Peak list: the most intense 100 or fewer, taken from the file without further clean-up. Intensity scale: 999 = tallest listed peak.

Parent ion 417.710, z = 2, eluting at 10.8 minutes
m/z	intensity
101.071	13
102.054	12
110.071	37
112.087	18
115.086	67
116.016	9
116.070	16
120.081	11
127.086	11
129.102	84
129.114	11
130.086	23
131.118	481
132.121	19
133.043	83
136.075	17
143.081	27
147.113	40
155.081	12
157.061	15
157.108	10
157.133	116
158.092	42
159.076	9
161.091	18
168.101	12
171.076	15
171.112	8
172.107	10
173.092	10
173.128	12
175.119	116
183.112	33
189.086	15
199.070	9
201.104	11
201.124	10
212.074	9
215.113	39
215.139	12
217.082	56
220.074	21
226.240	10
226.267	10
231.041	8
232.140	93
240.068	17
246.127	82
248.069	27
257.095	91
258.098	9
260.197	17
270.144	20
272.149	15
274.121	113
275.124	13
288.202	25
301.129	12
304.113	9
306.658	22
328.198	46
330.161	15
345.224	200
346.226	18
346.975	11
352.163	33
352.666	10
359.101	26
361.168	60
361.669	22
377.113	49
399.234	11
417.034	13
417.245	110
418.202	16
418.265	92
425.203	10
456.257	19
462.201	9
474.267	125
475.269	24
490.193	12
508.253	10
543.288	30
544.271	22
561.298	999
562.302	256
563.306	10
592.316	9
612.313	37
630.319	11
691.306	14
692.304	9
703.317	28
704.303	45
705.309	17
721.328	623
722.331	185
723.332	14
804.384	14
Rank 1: LC[+57.0215]SEIGR - 0.99
Modifications: carbamidomethylation on C2; Molecular formula: C33H59N11O12S; Calculated monoisotopic mass: 833.4065 Da; Cleavages seen: 6 of 6; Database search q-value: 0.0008; Residues the ladder does not order: none
Annotation:
  102.054 immonium E
  112.087 immonium R-NH3
  129.114 immonium R
  133.043 immonium C(cam)
  157.108 y1-H2O+
  158.092 y1-NH3+
  171.112 int. IG
  175.119 y1+
  189.086 int. SE-CO
  199.070 int. SE-H2O
  215.113 y2-NH3+
  217.082 int. SE
  220.074 int. C[+57.0215]S-CO
  232.140 y2+
  246.127 a2+
  248.069 int. C[+57.0215]S
  272.149 y5-H2O++
  274.121 b2+
  275.124 b2+ M+1
  328.198 y3-NH3+
  345.224 y3+
  346.226 y3+ M+1
  352.163 y6-H2O++
  352.666 y6-H2O++ M+1
  359.101 int. C[+57.0215]SE-H2O
  361.168 y6++
  361.669 y6++ M+1
  377.113 int. C[+57.0215]SE
  456.257 y4-H2O+
  462.201 a4+
  474.267 y4+
  475.269 y4+ M+1
  490.193 b4+
  543.288 y5-H2O+
  544.271 y5-NH3+
  561.298 y5+
  562.302 y5+ M+1
  563.306 y5+ M+2
  703.317 y6-H2O+
  704.303 y6-NH3+
  705.309 y6-NH3+ M+1
  721.328 y6+
  722.331 y6+ M+1
  723.332 y6+ M+2

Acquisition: Digestion was done with trypsin. Run on Orbitrap Exploris 480.